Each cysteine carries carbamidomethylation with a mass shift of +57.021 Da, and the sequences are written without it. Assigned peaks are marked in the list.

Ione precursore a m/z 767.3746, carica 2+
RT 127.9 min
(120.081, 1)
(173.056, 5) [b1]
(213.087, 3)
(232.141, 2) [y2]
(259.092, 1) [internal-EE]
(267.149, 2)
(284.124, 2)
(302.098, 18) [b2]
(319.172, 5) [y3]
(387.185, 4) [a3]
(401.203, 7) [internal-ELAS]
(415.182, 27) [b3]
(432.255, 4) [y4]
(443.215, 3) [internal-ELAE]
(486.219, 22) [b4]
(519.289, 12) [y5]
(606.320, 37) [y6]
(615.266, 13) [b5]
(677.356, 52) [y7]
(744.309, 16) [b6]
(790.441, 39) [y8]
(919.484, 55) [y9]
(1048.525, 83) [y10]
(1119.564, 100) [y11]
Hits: {"(carb)-EELAEELASSLSGR": "fairly confident, 90%"}
Modifications: carbamylation on the N-terminus
Monoisotopic mass: 1532.7318 Da
Error: +1.8 ppm
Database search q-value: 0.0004
Source protein: Myosin-11 (MYH11, P35749)
Protein positions: 1711-1724
Neutral mass: 1532.735 Da
Residues the ladder does not order: G13-R14

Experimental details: This one is from Homo sapiens. Protease used: trypsin. Run on Q Exactive.